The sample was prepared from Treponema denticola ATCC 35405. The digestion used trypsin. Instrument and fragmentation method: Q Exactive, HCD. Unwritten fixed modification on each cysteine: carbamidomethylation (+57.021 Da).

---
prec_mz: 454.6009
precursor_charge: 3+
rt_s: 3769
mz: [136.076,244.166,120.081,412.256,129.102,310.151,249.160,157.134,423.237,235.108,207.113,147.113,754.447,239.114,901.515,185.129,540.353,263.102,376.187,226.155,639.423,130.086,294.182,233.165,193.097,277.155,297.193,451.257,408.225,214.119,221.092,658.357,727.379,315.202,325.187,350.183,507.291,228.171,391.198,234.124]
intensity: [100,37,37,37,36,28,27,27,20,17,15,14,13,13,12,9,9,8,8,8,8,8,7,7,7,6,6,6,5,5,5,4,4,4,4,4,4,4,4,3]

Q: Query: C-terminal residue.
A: That is lysine (K).

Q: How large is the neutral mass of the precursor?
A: 1360.781 Da, i.e. (m/z − 1.00728) × 3.

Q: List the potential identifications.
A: LYALFDVKPAPK
Confidence: 99%

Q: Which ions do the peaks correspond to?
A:
Imm-F: 120.081
y1-H2O: 129.102
y1-NH3: 130.086
Imm-Y: 136.076
y1: 147.113
int(AL-CO): 157.134
int(AL): 185.129
int(YA-CO): 207.113
y2-H2O: 226.155
int(VK): 228.171
int(YA): 235.108
y2: 244.166
a2: 249.160
int(FD): 263.102
b2: 277.155
y3-H2O: 297.193
y3: 315.202
int(LFD): 376.187
y4: 412.256
y8^2: 451.257
y5: 540.353
y6: 639.423
y7: 754.447
y8: 901.515
Probable second peptide in the scan: THALPLGYVNFK/3 at m/z 453.92, with b2 239.114, y2 294.182, b3 310.151, y3 408.225, b4 423.237, y4 507.291, y6 727.379